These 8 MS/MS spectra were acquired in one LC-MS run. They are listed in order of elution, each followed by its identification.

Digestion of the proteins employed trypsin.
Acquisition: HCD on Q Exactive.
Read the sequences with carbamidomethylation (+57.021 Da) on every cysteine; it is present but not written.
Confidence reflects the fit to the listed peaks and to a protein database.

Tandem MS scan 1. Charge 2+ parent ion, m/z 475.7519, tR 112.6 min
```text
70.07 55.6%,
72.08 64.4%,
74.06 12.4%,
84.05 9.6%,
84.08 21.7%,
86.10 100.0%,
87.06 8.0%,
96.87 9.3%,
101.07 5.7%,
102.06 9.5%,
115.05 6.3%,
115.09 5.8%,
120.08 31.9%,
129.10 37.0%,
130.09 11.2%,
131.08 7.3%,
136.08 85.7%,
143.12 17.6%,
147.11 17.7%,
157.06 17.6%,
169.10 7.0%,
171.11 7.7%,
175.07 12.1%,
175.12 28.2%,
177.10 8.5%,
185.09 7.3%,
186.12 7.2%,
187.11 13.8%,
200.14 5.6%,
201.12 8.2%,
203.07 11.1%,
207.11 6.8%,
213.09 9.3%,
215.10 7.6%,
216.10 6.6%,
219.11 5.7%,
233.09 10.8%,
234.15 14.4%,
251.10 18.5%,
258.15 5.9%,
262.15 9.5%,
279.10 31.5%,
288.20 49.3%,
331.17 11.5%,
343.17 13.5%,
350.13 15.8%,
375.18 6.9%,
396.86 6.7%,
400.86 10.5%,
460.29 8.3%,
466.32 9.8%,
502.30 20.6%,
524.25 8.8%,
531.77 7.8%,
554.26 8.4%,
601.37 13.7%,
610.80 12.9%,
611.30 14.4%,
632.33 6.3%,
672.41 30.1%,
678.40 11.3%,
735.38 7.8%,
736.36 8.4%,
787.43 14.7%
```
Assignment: YDAVVDLR - firm
Monoisotopic mass: 949.4869 Da
Precursor error: +2.5 ppm
Peak identities: 72.08 imm V | 86.10 imm L/I | 136.08 imm Y | 143.12 AV-28 internal | 171.11 AV internal | 175.12 y1 | 187.11 VD-28 internal | 215.10 VD internal | 251.10 a2 | 279.10 b2 | 288.20 y2 | 350.13 b3 | 502.30 y4 | 601.37 y5 | 672.41 y6 | 787.43 y7

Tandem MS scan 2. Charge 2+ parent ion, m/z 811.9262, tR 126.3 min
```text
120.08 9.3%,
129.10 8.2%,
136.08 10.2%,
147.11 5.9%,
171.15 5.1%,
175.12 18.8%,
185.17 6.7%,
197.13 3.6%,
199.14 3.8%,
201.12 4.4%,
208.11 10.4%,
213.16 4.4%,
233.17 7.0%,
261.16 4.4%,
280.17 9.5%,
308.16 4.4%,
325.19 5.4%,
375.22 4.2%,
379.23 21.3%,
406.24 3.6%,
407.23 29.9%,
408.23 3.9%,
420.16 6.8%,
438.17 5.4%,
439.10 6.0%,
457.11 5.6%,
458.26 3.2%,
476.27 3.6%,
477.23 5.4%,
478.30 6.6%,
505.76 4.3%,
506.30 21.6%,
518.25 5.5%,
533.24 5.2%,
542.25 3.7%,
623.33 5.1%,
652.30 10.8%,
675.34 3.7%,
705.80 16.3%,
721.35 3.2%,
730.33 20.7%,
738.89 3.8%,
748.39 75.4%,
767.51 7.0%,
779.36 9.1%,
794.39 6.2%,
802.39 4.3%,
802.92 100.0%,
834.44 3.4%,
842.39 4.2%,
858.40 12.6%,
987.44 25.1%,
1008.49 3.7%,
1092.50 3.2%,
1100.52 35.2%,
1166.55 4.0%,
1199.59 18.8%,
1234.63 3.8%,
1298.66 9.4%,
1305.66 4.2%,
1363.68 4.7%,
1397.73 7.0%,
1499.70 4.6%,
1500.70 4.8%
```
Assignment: QPVVVIEQPDEVDR - firm
Monoisotopic mass: 1621.8312 Da
Precursor error: +4.1 ppm
Peak identities: 171.15 VV-28 internal | 175.12 y1 | 185.17 VI-28 internal | 197.13 PV internal | 199.14 VV internal | 208.11 b2-18 | 213.16 VI internal | 308.16 b3-17 | 325.19 b3 | 406.24 b4-18 | 407.23 b4-17 | 506.30 b5-17 | 518.25 y4 | 542.25 y9-17^2+ | 730.33 y6 | 738.89 y13-18^2+ | 802.92 precursor-18^2+ | 858.40 y7 | 987.44 y8 | 1100.52 y9 | 1199.59 y10 | 1234.63 b11 | 1298.66 y11 | 1397.73 y12

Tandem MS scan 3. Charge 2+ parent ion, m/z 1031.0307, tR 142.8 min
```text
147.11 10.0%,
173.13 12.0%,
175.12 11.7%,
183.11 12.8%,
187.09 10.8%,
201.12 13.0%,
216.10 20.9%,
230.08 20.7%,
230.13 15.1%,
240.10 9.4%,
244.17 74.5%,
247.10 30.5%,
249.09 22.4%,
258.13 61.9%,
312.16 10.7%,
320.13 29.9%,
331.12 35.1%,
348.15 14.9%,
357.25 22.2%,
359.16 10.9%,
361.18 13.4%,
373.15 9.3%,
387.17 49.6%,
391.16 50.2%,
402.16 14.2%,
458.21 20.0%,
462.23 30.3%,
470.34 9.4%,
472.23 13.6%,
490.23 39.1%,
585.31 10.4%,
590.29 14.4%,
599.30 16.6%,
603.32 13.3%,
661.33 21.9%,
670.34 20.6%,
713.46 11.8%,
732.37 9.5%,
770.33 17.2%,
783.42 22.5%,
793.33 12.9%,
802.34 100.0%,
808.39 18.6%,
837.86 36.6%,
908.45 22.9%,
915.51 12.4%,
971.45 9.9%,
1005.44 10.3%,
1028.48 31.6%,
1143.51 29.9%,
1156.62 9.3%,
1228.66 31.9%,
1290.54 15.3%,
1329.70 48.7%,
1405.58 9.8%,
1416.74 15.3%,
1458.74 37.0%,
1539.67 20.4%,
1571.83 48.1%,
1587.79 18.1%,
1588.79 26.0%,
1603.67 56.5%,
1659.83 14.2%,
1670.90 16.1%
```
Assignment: TM[+15.9949]AAVLETGQQSDGSVLLPK - firm
Monoisotopic mass: 2060.0460 Da
Precursor error: +0.4 ppm
Peak identities: 147.11 y1 | 244.17 y2 | 249.09 b2 | 320.13 b3 | 331.12 QSD internal | 357.25 y3 | 359.16 DGSV internal | 373.15 b4-18 | 391.16 b4 | 470.34 y4 | 490.23 b5 | 603.32 b6 | 713.46 y7 | 732.37 b7 | 915.51 y9 | 1228.66 y12 | 1329.70 y13 | 1458.74 y14 | 1571.83 y15 | 1670.90 y16

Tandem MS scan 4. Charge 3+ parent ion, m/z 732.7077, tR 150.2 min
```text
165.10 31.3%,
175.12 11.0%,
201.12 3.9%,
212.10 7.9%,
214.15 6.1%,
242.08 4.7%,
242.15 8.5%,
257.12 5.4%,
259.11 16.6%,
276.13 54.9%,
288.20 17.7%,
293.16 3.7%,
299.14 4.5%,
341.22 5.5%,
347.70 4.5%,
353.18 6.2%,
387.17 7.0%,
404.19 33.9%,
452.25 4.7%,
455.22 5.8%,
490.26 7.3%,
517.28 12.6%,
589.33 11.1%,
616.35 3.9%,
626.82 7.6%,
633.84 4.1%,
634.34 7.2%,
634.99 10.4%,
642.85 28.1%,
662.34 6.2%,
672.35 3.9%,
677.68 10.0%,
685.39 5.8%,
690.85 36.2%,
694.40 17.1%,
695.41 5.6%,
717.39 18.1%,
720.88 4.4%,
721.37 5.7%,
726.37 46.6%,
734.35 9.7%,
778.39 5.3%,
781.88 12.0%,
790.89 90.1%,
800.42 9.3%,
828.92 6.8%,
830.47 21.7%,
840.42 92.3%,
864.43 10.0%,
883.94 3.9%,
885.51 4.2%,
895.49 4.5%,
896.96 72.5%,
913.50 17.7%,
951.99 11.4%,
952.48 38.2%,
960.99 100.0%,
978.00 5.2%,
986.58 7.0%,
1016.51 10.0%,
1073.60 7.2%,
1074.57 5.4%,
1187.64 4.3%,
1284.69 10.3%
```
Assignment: FQQLVEAGAGGELSDYSLRR - firm
Monoisotopic mass: 2195.0971 Da
Precursor error: +1.9 ppm
Peak identities: 175.12 y1 | 201.12 LS internal | 214.15 QL-28 internal | 242.15 QL internal | 257.12 QQ internal | 259.11 b2-17 | 276.13 b2 | 341.22 QLV internal | 347.70 y5^2+ | 387.17 b3-17 | 404.19 b3 | 517.28 b4 | 616.35 b5 | 626.82 y11^2+ | 662.34 y12^2+ | 690.85 y13^2+ | 694.40 y5 | 726.37 y14^2+ | 781.88 y15-18^2+ | 790.89 y15^2+ | 840.42 y16^2+ | 896.96 y17^2+ | 951.99 y18-18^2+ | 952.48 y18-17^2+ | 960.99 y18^2+ | 1016.51 y19-17^2+

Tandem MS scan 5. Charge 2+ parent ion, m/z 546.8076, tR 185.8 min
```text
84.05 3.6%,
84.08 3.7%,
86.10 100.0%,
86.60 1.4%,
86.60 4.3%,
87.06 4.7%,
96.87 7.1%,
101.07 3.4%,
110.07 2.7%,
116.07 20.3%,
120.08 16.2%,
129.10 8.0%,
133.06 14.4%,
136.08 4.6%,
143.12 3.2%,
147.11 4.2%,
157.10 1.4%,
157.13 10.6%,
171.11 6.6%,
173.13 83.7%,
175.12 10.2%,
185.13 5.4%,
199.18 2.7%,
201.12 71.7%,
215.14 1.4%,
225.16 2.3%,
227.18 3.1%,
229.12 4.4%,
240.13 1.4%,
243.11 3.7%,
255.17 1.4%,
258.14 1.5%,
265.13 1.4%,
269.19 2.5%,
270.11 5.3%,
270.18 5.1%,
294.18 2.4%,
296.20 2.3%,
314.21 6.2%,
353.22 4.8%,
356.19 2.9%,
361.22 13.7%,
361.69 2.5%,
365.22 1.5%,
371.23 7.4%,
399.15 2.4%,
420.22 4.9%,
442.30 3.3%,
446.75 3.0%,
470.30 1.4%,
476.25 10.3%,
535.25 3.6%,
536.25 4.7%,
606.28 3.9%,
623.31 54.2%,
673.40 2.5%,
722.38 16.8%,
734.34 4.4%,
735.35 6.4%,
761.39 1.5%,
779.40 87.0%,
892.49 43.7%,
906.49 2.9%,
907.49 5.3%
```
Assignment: SLLGVFDSVR - firm
Monoisotopic mass: 1091.5975 Da
Precursor error: +2.9 ppm
Peak identities: 86.10 imm L/I | 120.08 imm F | 129.10 GV-28 internal | 143.12 LG-28 internal | 157.10 GV internal | 171.11 LG internal | 173.13 a2 | 175.12 y1 | 199.18 LL-28 internal | 201.12 b2 | 227.18 LL internal | 270.18 LGV internal | 296.20 b3-18 | 314.21 b3 | 353.22 b4-18 | 361.22 y3 | 361.69 y6^2+ | 371.23 b4 | 442.30 a5 | 446.75 y8^2+ | 470.30 b5 | 476.25 y4 | 606.28 y5-17 | 623.31 y5 | 722.38 y6 | 761.39 y7-18 | 779.40 y7 | 892.49 y8

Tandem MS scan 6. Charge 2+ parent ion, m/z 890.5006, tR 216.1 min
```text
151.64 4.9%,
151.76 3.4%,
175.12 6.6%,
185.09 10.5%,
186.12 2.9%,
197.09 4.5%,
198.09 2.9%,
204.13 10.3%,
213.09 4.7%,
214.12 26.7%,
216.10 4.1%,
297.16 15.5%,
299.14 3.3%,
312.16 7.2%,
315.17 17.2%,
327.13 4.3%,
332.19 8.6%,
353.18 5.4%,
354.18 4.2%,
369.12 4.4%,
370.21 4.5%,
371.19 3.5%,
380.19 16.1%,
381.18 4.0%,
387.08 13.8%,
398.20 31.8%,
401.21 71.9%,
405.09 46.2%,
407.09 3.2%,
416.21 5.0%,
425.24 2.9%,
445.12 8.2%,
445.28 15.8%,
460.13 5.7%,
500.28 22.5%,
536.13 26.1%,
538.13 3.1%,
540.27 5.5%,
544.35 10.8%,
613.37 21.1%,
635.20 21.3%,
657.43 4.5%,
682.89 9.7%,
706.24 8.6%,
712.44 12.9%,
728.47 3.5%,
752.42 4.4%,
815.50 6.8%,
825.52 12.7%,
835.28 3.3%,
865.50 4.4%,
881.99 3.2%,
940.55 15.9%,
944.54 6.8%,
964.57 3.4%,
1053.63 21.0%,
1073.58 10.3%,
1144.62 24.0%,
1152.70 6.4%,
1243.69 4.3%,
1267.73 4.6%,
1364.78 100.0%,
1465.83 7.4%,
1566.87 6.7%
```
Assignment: VNTTPDVLDLVLVPER - firm
Monoisotopic mass: 1778.9778 Da
Precursor error: +5.0 ppm
Peak identities: 175.12 y1 | 185.09 PD-28 internal | 186.12 a2 | 197.09 b2-17 | 198.09 NT-18 internal | 213.09 PD internal | 214.12 b2 | 216.10 NT internal | 297.16 b3-18 | 312.16 PDV internal | 315.17 b3 | 398.20 b4-18 | 401.21 y3 | 416.21 b4 | 425.24 PDVL internal | 500.28 y4 | 540.27 PDVLD internal | 613.37 y5 | 682.89 y12^2+ | 712.44 y6 | 825.52 y7 | 881.99 precursor-17^2+ | 940.55 y8 | 1053.63 y9 | 1152.70 y10 | 1267.73 y11 | 1364.78 y12 | 1465.83 y13 | 1566.87 y14

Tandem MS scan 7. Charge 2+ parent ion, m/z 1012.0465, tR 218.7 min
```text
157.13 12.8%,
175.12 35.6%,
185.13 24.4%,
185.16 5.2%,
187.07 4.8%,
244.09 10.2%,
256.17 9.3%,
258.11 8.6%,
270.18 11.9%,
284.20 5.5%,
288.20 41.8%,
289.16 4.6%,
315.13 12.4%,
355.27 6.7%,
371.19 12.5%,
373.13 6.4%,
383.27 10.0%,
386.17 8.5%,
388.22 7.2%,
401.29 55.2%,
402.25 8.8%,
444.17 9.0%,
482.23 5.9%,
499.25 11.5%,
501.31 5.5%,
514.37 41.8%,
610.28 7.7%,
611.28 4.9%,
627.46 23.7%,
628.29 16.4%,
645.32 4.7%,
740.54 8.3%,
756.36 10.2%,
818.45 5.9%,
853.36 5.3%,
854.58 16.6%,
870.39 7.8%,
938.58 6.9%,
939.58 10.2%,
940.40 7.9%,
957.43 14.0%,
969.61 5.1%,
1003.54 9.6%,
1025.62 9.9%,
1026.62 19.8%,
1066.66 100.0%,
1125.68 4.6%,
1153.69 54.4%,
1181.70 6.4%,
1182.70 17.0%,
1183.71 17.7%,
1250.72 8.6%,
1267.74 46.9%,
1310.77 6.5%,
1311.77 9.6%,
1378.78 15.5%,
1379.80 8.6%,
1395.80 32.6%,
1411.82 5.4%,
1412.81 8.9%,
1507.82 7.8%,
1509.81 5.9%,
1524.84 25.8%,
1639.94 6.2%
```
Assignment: ALADQEQNSPDNLLLLLR - firm
Monoisotopic mass: 2022.0746 Da
Precursor error: +1.9 ppm
Peak identities: 157.13 a2 | 175.12 y1 | 185.13 b2 | 187.07 AD internal | 244.09 DQ internal | 256.17 b3 | 258.11 QE internal | 288.20 y2 | 315.13 ADQ internal | 371.19 b4 | 373.13 DQE internal | 386.17 QEQ internal | 401.29 y3 | 444.17 ADQE internal | 482.23 b5-17 | 499.25 b5 | 514.37 y4 | 610.28 b6-18 | 627.46 y5 | 628.29 b6 | 740.54 y6 | 756.36 b7 | 853.36 b8-17 | 854.58 y7 | 870.39 b8 | 940.40 b9-17 | 957.43 b9 | 969.61 y8 | 1003.54 precursor-17^2+ | 1066.66 y9 | 1153.69 y10 | 1250.72 y11-17 | 1267.74 y11 | 1378.78 y12-17 | 1395.80 y12 | 1507.82 y13-17 | 1524.84 y13
Probable second peptide in the scan: VIGLLNTQGVSPVQLVLNR (2+, m/z 1010.60): 270.18 b3 | 289.16 y2 | 383.27 b4 | 402.25 y3 | 501.31 y4 | 938.58 y8 | 1025.62 y9 | 1181.70 y11

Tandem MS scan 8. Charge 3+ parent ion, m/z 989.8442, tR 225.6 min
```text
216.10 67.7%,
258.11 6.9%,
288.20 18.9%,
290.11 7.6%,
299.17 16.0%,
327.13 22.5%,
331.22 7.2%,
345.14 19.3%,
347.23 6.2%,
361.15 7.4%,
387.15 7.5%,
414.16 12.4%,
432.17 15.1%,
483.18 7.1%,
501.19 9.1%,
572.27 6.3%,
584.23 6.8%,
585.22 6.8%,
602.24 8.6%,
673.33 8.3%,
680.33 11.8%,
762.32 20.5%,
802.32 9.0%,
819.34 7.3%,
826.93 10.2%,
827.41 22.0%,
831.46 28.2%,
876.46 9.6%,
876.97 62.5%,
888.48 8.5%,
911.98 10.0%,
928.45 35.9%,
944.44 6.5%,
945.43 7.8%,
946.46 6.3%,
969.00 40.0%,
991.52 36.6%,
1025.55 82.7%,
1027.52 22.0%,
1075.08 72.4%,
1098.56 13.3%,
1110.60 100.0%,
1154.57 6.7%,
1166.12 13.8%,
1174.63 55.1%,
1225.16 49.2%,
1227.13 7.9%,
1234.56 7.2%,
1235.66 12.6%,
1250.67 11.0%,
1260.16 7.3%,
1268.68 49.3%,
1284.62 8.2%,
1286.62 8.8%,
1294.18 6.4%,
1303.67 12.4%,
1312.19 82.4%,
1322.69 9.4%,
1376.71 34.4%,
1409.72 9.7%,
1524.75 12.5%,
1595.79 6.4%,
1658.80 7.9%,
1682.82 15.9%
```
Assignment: NTESSTQAVINAVYVQVLGNAGYAGERR - good
Monoisotopic mass: 2966.4846 Da
Precursor error: +8.8 ppm
Peak identities: 216.10 b2 | 258.11 AGE internal | 299.17 QAV internal | 327.13 b3-18 | 331.22 y2 | 345.14 b3 | 414.16 b4-18 | 432.17 b4 | 501.19 b5-18 | 602.24 b6-18 | 802.32 b8-17 | 819.34 b8 | 826.93 y15^2+ | 876.46 y16^2+ | 911.98 y17^2+ | 969.00 y18^2+ | 1025.55 y19^2+ | 1075.08 y20^2+ | 1110.60 y21^2+ | 1166.12 y22-17^2+ | 1174.63 y22^2+ | 1225.16 y23^2+ | 1260.16 y24-17^2+ | 1268.68 y24^2+ | 1303.67 y25-17^2+ | 1312.19 y25^2+ | 1376.71 y26^2+